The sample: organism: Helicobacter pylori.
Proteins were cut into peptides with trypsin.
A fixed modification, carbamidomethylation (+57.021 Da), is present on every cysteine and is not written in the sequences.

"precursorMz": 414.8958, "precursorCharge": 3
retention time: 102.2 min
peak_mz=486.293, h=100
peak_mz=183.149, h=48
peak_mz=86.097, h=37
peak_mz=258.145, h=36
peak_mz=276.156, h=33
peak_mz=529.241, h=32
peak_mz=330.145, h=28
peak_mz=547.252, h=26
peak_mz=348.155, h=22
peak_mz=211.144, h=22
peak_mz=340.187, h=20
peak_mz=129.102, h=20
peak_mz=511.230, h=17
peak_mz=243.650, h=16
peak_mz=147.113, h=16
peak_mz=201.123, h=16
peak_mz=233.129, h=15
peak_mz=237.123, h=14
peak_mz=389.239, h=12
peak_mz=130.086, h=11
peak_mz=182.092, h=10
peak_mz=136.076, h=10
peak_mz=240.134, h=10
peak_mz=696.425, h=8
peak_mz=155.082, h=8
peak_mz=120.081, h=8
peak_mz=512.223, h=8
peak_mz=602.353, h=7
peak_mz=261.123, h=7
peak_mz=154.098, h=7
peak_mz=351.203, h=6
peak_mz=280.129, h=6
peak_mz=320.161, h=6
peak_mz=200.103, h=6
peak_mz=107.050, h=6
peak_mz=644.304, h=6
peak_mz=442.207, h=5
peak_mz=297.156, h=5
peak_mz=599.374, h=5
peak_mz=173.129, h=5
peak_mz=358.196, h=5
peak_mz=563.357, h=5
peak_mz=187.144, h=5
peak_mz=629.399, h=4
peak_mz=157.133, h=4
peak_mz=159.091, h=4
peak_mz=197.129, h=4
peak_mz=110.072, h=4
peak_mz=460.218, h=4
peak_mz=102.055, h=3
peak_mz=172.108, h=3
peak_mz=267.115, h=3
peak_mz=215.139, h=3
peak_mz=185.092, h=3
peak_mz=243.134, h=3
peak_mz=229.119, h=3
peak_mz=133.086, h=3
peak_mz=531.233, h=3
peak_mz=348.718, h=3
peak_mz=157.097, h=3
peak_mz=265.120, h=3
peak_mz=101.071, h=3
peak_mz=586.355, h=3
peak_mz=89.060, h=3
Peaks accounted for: 147.113 [y_1 +K], 276.156 [y_2 +E], 389.239 [y_3 +I], 486.293 [y_4 +P], 243.650 [y_4²⁺], 599.374 [y_5 +L], 696.425 [y_6 +P], 348.718 [y_6²⁺], 200.103 [b_2 +QA], 297.156 [b_3 +P], 460.218 [b_4 +Y], 547.252 [b_5 +S], 644.304 [b_6 +P], 129.102 [y_1-H2O], 130.086 [y_1-NH3], 258.145 [y_2-H2O], 182.092 [b_2-H2O], 280.129 [b_3-NH3], 442.207 [b_4-H2O], 529.241 [b_5-H2O], 101.071 [a_1], 172.108 [a_2], 157.097 [internal SP-CO], 183.149 [internal PL-CO], 185.092 [internal SP], 211.144 [internal PL], 215.139 [internal IE-CO], 233.129 [internal PY-CO], 243.134 [internal IE], 261.123 [internal PY], 330.145 [internal PYS-H2O], 340.187 [internal PIE], 348.155 [internal PYS], 86.097 [imm L/I], 102.055 [imm E], 136.076 [imm Y]
Ranking: {"QAPYSPLPIEK": "very strong, 99%"}
Modifications: none
Formula: C58H91N13O17
Monoisotopic mass: 1241.6656 Da
Precursor error: -0.0 ppm
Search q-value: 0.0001
Protein: ATP synthase subunit alpha (atpA, P55987)
Taxon: Helicobacter pylori
Neutral mass: 1241.666 Da